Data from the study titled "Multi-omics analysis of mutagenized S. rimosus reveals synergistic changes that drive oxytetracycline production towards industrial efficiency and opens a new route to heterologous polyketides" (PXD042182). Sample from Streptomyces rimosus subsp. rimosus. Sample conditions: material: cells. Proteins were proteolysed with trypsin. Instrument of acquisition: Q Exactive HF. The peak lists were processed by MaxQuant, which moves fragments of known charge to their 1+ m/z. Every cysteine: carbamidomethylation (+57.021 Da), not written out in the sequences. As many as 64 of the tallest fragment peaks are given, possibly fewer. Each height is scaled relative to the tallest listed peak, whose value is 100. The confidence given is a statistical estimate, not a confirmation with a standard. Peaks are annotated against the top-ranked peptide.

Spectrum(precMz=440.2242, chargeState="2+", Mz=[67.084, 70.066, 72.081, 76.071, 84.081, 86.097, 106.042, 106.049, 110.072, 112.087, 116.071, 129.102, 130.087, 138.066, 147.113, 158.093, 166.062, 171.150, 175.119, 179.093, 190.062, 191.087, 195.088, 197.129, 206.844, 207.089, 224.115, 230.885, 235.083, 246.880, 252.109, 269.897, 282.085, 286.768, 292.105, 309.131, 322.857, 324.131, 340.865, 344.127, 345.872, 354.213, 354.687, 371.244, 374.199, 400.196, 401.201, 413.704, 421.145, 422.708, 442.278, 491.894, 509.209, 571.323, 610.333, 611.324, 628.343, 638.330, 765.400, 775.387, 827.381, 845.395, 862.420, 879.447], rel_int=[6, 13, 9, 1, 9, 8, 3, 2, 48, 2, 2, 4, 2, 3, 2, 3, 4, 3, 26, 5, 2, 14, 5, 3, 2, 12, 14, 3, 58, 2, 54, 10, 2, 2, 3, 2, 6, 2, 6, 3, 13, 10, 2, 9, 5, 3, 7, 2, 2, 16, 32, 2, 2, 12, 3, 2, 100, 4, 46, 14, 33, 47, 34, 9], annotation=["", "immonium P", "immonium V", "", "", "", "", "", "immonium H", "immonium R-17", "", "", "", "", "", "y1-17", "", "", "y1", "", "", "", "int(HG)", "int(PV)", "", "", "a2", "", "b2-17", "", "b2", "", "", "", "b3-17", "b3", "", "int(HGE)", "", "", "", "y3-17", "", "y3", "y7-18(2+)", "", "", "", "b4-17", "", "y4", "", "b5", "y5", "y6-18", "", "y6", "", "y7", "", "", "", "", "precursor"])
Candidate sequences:
* NHGEAPVR, probability 99%
Modifications: none
Precursor mass error: -2.3 ppm
Share of listed intensity explained: 61%
Cleavages seen: 6 of 7
Source protein: Succinate dehydrogenase flavoprotein subunit (sdhA2, A0ABY3Z053)
Taxon: Streptomyces rimosus